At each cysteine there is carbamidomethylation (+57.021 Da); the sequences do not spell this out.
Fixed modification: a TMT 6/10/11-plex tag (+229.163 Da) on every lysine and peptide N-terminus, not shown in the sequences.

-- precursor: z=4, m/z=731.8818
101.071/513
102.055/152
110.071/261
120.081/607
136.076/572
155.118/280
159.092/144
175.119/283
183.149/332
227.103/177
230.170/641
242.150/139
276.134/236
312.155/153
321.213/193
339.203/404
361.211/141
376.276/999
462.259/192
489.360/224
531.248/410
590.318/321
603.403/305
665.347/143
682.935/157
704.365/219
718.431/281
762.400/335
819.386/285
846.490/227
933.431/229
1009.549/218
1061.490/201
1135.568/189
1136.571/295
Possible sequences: {"MTQNDNQLQPIQFQYQDNIK": 0.99}
Modified residues: only the fixed ones
Molecular formula: C122[13C]8H204N32[15N]2O40S
Calculated monoisotopic mass: 2923.4904 Da
Precursor mass error: +2.6 ppm
Bond coverage: 13 of 19
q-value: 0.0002
Protein match: Kinesin family member 4A (Kif4a, E9PSJ3)
Organism: Rattus norvegicus
Stretches of unproven order: L8-Q14
Peak annotations:
y1 376.276
y2 489.360
y3 603.403
y4 718.431
y5 846.490
y6 1009.549
b1 361.211
b2 462.259
b3 590.318
b4 704.365
b5 819.386
b6 933.431
b7 1061.490
QL internal 242.150
QF internal 276.134
LQP internal 339.203
imm(Q) 101.071
imm(F) 120.081
imm(Y) 136.076
intact tag 230.170

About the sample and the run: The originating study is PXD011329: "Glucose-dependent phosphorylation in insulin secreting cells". The biological source of the sample is Rattus norvegicus. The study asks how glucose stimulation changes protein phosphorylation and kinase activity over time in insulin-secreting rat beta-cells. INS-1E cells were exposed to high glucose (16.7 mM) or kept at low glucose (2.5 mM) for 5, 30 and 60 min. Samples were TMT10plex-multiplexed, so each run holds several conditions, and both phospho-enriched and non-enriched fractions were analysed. The sample: strain: INS-1E; material: cell lysate; medium: Krebs-Ringer bicarbonate HEPES buffer; extract: TiO2 phosphopeptide-enriched; multiplexed conditions: high glucose 16.7 mM and low glucose 2.5 mM at 5, 30 and 60 min. Proteins were subjected to digestion with trypsin. Instrument | LTQ Orbitrap Elite.